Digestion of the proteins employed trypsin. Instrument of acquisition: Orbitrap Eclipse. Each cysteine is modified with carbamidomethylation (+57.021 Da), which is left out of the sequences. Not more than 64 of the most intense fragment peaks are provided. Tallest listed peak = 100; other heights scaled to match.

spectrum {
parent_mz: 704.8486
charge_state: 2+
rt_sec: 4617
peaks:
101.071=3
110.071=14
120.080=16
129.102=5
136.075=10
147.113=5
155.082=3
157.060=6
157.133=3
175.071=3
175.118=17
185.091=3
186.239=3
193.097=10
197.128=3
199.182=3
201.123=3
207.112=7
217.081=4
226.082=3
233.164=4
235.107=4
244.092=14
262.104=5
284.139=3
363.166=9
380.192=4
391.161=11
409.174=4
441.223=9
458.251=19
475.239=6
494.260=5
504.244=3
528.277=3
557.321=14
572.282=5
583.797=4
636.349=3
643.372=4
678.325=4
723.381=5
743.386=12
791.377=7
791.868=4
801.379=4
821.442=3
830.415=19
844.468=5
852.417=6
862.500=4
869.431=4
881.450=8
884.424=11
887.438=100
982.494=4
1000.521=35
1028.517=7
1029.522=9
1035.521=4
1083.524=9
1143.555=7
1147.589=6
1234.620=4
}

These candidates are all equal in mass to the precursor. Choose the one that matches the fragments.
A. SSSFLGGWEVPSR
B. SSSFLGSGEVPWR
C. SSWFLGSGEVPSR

B, namely SSSFLGSGEVPWR. Ion matches (b and y): 9 for A, 12 for B and 4 for C.

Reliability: 99%
Peak identities:
120.080	imm. F
157.060	b2-H2O
175.071	b2
175.118	y1
197.128	internal-VP
207.112	internal-SF-CO
235.107	internal-SF
244.092	b3-H2O
262.104	b3
284.139	internal-PW
391.161	b4-H2O
409.174	b4
441.223	y3-NH3
458.251	y3
504.244	b5-H2O
557.321	y4
743.386	y6
830.415	y7
869.431	y8-H2O
887.438	y8
1000.521	y9
1147.589	y10
1234.620	y11